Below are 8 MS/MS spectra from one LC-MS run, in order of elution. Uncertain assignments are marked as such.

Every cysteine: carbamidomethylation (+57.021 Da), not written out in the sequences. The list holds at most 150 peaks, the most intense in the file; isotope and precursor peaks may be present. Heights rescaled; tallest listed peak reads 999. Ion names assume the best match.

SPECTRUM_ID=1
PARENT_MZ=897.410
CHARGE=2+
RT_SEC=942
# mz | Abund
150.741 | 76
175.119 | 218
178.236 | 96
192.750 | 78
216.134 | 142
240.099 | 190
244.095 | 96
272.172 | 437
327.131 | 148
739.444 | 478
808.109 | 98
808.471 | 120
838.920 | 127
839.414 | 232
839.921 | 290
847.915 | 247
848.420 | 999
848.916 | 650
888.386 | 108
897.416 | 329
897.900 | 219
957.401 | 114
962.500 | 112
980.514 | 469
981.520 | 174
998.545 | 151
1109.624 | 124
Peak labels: 175.119 [y(1)] | 272.172 [y(2)] | 739.444 [y(6)] | 240.099 [b(2)] | 327.131 [b(3)] | 808.471 [y(7)-H3PO4] | 980.514 [y(9)-H3PO4] | 957.401 [b(10)-H3PO4] | 848.420 [p-H3PO4^2] | 216.134 [int. SK] | 848.916 [p-H3PO4^2+i] | 981.520 [y(9)-H3PO4+i]
Interpretation: (pyro)-QQSSSSKGDS(ph)PELKPR
Est. probability: 90%
Other candidates: n/a
Elemental formula: C70H117N22O31P

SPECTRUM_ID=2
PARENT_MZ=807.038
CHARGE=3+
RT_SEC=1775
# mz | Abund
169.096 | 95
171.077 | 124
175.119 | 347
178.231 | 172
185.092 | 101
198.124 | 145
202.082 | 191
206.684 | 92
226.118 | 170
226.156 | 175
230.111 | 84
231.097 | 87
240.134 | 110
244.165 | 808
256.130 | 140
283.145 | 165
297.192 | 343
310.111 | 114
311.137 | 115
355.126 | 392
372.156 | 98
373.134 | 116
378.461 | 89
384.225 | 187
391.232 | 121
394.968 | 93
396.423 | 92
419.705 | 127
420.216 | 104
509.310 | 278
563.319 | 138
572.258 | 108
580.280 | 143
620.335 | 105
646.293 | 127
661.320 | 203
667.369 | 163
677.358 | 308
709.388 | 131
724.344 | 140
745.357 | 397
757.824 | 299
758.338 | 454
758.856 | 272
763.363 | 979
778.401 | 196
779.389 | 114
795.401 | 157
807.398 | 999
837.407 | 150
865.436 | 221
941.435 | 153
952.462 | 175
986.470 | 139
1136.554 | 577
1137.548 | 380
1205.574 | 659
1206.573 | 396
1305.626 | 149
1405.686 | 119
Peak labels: 175.119 [y(1)] | 420.216 [y(4)] | 620.335 [y(6)] | 677.358 [y(7)] | 778.401 [y(8)] | 865.436 [y(9)] | 952.462 [y(10)] | 1136.554 [y(12)] | 202.082 [b(2)] | 1205.574 [y(13)-H3PO4] | 373.134 [b(4)-NH3] | 256.130 [int. SPA] | 297.192 [int. PAK] | 384.225 [int. SPAK] | 1137.548 [y(12)+i] | 1206.573 [y(13)-H3PO4+i]
Interpretation: SNSTETLSPAKS(ph)PSSSTGSIASSR
Est. probability: 45%
Other candidates: SNSTETLS(ph)PAKSPSSSTGSIASSR 25%; SNS(ph)TETLSPAKSPSSSTGSIASSR 5%; SNST(ph)ETLSPAKSPSSSTGSIASSR 5%

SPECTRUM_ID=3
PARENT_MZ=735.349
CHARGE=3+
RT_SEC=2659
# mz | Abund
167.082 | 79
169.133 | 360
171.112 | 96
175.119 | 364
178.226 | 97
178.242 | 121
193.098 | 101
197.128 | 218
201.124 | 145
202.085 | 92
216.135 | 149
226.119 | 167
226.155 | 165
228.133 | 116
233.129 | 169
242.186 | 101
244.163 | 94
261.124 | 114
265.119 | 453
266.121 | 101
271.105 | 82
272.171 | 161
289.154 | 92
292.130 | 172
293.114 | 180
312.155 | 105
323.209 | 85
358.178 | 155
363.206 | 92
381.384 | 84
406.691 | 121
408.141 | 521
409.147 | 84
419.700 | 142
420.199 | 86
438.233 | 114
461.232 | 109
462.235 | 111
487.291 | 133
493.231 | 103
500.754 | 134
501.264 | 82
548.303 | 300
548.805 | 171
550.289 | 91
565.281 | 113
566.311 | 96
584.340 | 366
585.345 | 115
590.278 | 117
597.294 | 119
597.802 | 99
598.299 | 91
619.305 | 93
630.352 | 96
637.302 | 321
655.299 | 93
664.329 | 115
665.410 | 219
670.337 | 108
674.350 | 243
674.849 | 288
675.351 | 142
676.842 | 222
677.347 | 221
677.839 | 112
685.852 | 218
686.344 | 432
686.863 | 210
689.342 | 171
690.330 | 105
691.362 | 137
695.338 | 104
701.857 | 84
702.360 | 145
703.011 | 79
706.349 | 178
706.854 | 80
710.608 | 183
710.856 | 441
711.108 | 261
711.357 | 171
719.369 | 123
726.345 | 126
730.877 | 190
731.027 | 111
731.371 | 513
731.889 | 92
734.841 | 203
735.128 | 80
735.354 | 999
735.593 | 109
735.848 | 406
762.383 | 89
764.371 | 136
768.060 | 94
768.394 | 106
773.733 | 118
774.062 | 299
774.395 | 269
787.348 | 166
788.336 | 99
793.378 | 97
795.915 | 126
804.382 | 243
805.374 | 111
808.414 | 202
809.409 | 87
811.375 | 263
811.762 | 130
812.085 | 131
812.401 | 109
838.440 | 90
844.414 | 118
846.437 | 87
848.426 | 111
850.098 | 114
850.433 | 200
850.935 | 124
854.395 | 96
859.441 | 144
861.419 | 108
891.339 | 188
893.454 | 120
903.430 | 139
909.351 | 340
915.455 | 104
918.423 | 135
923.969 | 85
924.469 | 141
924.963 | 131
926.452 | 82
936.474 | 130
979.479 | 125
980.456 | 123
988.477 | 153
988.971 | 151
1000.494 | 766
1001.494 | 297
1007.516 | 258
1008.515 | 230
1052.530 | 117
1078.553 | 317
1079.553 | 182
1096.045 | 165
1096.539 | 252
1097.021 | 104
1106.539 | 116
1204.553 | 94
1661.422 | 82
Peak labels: 461.232 [y(4)] | 590.278 [y(5)] | 689.342 [y(6)] | 804.382 [y(7)] | 903.430 [y(8)] | 1000.494 [y(9)] | 500.754 [y(9)^2] | 550.289 [y(10)^2] | 909.351 [b(8)] | 1204.553 [b(11)] | 201.124 [y(2)-NH3] | 787.348 [y(7)-NH3] | 811.375 [b(8)-H3PO4] | 891.339 [b(8)-H2O] | 1106.539 [b(11)-H3PO4] | 980.456 [b(19)-H3PO4^2] | 1001.494 [y(9)+i]
Interpretation: GREPS(ph)SSQPVVPVDVEDQAK
Est. probability: 45%
Other candidates: GREPSS(ph)SQPVVPVDVEDQAK 35%; GREPSSS(ph)QPVVPVDVEDQAK 10%

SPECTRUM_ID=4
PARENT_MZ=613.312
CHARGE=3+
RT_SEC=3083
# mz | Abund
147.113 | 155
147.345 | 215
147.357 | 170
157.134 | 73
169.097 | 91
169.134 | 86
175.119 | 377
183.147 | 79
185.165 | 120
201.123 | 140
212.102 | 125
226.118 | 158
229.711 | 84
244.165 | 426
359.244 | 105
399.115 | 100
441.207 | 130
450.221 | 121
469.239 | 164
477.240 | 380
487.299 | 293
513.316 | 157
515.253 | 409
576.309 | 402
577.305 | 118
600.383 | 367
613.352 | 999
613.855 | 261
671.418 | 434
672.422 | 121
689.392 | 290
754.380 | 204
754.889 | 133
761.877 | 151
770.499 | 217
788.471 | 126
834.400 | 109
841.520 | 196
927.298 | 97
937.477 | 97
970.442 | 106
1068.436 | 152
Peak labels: 175.119 [y(1)] | 359.244 [y(3)] | 487.299 [y(4)] | 600.383 [y(5)] | 671.418 [y(6)] | 770.499 [y(7)] | 841.520 [y(8)] | 1068.436 [b(9)] | 469.239 [b(4)-NH3] | 450.221 [b(8)-H3PO4^2] | 672.422 [y(6)+i]
Interpretation: LRTDS(ph)QSEAVAIQAIR
Est. probability: 45%
Other candidates: LRTDSQS(ph)EAVAIQAIR 30%; LRT(ph)DSQSEAVAIQAIR 15%
Likely co-fragmented peptide: LDKSQIHDIVLVGGSTR (3+, m/z 613.34): 477.240 [y(5)] | 576.309 [y(6)] | 689.392 [y(7)] | 937.477 [b(8)]

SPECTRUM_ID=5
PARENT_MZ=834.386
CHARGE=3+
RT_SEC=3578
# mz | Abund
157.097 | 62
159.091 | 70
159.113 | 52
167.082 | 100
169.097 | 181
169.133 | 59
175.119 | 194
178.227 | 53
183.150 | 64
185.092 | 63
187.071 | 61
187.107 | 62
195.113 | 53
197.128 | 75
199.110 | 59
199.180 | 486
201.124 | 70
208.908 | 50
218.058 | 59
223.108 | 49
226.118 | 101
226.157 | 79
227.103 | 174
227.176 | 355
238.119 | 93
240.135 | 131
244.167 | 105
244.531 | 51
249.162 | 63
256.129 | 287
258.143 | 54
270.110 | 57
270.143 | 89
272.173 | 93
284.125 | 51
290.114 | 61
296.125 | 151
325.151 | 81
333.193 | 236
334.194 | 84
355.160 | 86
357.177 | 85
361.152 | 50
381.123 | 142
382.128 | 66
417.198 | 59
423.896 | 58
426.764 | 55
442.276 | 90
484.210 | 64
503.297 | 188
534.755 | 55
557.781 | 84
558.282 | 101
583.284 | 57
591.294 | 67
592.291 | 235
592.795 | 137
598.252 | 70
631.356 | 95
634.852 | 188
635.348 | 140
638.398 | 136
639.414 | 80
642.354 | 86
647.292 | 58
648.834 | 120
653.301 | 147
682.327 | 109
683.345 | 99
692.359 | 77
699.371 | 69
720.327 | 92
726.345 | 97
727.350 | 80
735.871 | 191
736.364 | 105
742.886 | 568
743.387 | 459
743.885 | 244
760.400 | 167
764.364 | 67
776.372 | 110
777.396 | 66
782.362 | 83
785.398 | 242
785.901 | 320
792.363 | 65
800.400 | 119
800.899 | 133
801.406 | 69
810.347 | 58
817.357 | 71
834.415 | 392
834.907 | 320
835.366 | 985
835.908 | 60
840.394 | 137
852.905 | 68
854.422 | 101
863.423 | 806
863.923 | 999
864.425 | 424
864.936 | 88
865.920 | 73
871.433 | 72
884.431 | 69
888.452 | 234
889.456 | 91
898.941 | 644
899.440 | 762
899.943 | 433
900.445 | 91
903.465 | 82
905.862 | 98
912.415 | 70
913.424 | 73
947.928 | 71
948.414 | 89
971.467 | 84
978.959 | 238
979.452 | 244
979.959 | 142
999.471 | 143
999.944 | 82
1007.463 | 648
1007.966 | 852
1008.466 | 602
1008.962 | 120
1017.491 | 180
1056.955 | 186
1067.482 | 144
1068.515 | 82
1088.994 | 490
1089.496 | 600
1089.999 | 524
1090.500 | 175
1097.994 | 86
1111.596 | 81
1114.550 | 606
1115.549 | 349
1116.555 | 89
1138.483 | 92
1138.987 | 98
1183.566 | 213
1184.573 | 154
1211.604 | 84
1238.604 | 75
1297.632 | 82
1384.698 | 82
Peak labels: 175.119 [y(1)] | 442.276 [y(4)] | 638.398 [y(6)] | 634.852 [y(12)^2] | 699.371 [y(13)^2] | 742.886 [y(14)^2] | 800.400 [y(15)^2] | 912.415 [y(17)^2] | 947.928 [y(18)^2] | 227.176 [b(2)] | 863.423 [y(17)-H3PO4^2] | 898.941 [y(18)-H3PO4^2] | 978.959 [y(19)-H3PO4^2] | 1007.463 [y(20)-H3PO4^2] | 1088.994 [y(21)-H3PO4^2] | 199.180 [a(2)] | 240.135 [int. SAV-H2O] | 258.143 [int. SAV] | 381.123 [int. YGC] | 382.128 [int. YGC+i] | 635.348 [y(12)^2+i] | 743.387 [y(14)^2+i] | 743.885 [y(14)^2+2i] | 800.899 [y(15)^2+i] | 801.406 [y(15)^2+2i] | 863.923 [y(17)-H3PO4^2+i] | 864.425 [y(17)-H3PO4^2+2i] | 899.440 [y(18)-H3PO4^2+i] | 899.943 [y(18)-H3PO4^2+2i] | 900.445 [y(18)-H3PO4^2+3i] | 979.452 [y(19)-H3PO4^2+i] | 979.959 [y(19)-H3PO4^2+2i] | 1007.966 [y(20)-H3PO4^2+i] | 1008.466 [y(20)-H3PO4^2+2i] | 1008.962 [y(20)-H3PO4^2+3i] | 1089.496 [y(21)-H3PO4^2+i] | 1089.999 [y(21)-H3PO4^2+2i] | 1090.500 [y(21)-H3PO4^2+3i]
Interpretation: LLYGCAGS(ph)DSECSAVGRPVPLGR
Est. probability: 99%
Other candidates: n/a
Elemental formula: C101H166N31O37PS2

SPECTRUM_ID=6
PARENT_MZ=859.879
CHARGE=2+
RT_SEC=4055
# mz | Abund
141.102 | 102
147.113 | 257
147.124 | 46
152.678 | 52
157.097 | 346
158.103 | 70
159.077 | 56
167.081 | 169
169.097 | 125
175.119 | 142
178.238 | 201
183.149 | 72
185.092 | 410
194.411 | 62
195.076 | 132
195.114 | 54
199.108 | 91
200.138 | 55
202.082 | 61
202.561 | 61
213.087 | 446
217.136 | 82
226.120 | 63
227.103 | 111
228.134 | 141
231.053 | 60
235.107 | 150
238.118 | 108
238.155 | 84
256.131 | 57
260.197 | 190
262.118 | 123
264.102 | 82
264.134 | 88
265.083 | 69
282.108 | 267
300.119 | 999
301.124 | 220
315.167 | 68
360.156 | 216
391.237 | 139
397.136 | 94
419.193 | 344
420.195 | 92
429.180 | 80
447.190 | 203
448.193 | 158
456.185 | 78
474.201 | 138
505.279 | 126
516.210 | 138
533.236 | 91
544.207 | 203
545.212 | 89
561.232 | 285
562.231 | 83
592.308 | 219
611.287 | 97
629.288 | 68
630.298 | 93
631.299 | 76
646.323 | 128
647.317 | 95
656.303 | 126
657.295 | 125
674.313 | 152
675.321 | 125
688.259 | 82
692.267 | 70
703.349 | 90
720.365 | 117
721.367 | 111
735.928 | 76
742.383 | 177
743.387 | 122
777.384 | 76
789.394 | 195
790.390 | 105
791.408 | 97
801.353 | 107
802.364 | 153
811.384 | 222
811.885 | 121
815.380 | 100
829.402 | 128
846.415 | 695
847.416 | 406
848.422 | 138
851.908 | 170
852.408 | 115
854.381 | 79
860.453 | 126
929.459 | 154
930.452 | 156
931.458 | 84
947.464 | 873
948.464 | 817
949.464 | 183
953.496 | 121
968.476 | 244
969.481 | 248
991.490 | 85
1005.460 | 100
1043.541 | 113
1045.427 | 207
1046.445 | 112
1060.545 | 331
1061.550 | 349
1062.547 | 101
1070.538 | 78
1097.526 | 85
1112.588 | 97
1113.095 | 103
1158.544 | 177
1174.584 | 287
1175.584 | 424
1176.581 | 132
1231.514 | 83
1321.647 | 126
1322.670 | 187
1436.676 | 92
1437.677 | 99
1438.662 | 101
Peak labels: 147.113 [y(1)] | 260.197 [y(2)] | 391.237 [y(3)] | 505.279 [y(4)] | 592.308 [y(5)] | 720.365 [y(6)] | 1045.427 [y(9)] | 185.092 [b(2)] | 300.119 [b(3)] | 447.190 [b(4)] | 561.232 [b(5)] | 674.313 [b(6)] | 703.349 [y(6)-NH3] | 789.394 [y(7)-H3PO4] | 846.415 [y(8)-H3PO4] | 947.464 [y(9)-H3PO4] | 1060.545 [y(10)-H3PO4] | 1174.584 [y(11)-H3PO4] | 1321.647 [y(12)-H3PO4] | 1436.676 [y(13)-H3PO4] | 167.081 [b(2)-H2O] | 282.108 [b(3)-H2O] | 429.180 [b(4)-H2O] | 544.207 [b(5)-NH3] | 656.303 [b(6)-H2O] | 657.295 [b(6)-NH3] | 157.097 [a(2)] | 419.193 [a(4)] | 533.236 [a(5)] | 646.323 [a(6)] | 159.077 [int. TG] | 200.138 [int. NL-CO] | 202.082 [int. SN] | 213.087 [int. PD] | 228.134 [int. NL] | 262.118 [int. FN] | 360.156 [int. PDF] | 474.201 [int. PDFN] | 301.124 [b(3)+i] | 420.195 [a(4)+i] | 545.212 [b(5)-NH3+i] | 562.231 [b(5)+i] | 675.321 [b(6)+i] | 847.416 [y(8)-H3PO4+i] | 848.422 [y(8)-H3PO4+2i] | 948.464 [y(9)-H3PO4+i] | 949.464 [y(9)-H3PO4+2i] | 1061.550 [y(10)-H3PO4+i] | 1062.547 [y(10)-H3PO4+2i] | 1437.677 [y(13)-H3PO4+i]
Interpretation: SPDFNLTGS(ph)QSNMLK
Est. probability: 98%
Other candidates: n/a
Elemental formula: C69H112N19O28PS

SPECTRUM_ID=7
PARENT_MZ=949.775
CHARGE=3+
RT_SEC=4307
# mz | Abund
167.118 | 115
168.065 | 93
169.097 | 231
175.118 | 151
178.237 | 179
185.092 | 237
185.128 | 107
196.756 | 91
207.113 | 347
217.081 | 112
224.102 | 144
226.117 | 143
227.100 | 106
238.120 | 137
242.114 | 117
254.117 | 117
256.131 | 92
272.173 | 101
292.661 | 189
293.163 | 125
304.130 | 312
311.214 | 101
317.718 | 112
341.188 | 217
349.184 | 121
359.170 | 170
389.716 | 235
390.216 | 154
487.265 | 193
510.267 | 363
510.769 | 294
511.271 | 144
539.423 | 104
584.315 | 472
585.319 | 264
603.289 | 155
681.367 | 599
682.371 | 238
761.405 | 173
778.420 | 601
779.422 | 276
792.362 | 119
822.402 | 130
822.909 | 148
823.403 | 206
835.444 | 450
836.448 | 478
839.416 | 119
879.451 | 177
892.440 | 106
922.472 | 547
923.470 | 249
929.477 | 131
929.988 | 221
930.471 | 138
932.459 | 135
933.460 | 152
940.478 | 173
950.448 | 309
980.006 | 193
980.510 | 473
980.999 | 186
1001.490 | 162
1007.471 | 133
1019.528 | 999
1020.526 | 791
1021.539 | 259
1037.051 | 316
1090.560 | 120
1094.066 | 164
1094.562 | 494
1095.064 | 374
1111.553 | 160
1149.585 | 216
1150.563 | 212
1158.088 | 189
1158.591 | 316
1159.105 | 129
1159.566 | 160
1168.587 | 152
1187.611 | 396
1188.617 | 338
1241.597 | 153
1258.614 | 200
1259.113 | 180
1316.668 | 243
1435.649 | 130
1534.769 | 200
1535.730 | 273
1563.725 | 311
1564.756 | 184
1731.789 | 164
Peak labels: 175.118 [y(1)] | 487.265 [y(5)] | 584.315 [y(6)] | 292.661 [y(6)^2] | 681.367 [y(7)] | 341.188 [y(7)^2] | 778.420 [y(8)] | 389.716 [y(8)^2] | 835.444 [y(9)] | 922.472 [y(10)] | 1019.528 [y(11)] | 510.267 [y(11)^2] | 1090.560 [y(12)] | 1187.611 [y(13)] | 929.477 [y(20)^2] | 980.006 [y(21)^2] | 1094.066 [y(23)^2] | 1158.088 [y(24)^2] | 761.405 [y(8)-NH3] | 1149.585 [y(24)-NH3^2] | 1258.614 [y(26)-NH3^2] | 304.130 [b(3)-H3PO4] | 169.097 [int. AP] | 185.092 [int. PS] | 224.102 [int. PSG-H2O] | 226.117 [int. GAP] | 238.120 [int. APS-H2O] | 242.114 [int. PSG] | 256.131 [int. APS] | 349.184 [int. GPPP] | 293.163 [y(6)^2+i] | 390.216 [y(8)^2+i] | 510.769 [y(11)^2+i] | 511.271 [y(11)^2+2i] | 585.319 [y(6)+i] | 682.371 [y(7)+i] | 779.422 [y(8)+i] | 836.448 [y(9)+i] | 923.470 [y(10)+i] | 1020.526 [y(11)+i] | 1158.591 [y(24)^2+i] | 1188.617 [y(13)+i] | 1259.113 [y(26)-NH3^2+i]
Interpretation: S(ph)FSMQDLTTIRGDGAPAPSGPPPPGTGR
Est. probability: 55%
Other candidates: SFS(ph)MQDLTTIRGDGAPAPSGPPPPGTGR 45%

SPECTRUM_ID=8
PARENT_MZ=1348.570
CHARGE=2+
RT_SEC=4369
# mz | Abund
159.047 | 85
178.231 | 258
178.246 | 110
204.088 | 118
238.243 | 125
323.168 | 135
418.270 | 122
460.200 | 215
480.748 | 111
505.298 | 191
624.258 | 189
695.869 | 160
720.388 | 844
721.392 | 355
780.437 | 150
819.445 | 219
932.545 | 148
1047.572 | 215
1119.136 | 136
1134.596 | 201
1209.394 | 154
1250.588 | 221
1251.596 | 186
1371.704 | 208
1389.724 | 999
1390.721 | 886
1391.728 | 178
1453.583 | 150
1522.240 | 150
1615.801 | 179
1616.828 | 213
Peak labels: 418.270 [y(4)] | 505.298 [y(5)] | 720.388 [y(8)] | 819.445 [y(9)] | 932.545 [y(10)] | 1047.572 [y(11)] | 1134.596 [y(12)] | 1389.724 [y(15)] | 1615.801 [y(17)] | 1371.704 [y(15)-H2O] | 721.392 [y(8)+i] | 1390.721 [y(15)+i] | 1391.728 [y(15)+2i]
Interpretation: SDDGLS(ph)TASS(ph)PEPGTSDLVGSASSALK
Est. probability: 25%
Other candidates: SDDGLSTAS(ph)S(ph)PEPGTSDLVGSASSALK 20%; SDDGLST(ph)ASS(ph)PEPGTSDLVGSASSALK 15%; S(ph)DDGLSTASS(ph)PEPGTSDLVGSASSALK 10%

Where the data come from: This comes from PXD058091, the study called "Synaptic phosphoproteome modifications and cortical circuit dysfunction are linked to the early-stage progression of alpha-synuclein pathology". Material from Mus musculus was analysed. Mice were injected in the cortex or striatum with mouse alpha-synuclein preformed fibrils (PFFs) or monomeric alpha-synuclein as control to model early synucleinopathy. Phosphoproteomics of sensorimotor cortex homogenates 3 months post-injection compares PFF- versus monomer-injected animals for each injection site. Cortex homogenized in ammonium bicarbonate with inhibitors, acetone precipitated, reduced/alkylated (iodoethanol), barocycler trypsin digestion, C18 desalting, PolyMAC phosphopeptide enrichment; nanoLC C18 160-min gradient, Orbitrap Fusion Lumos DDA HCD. The proteins underwent trypsin digestion. Instrument used: Orbitrap Fusion Lumos. Fragmentation used: HCD.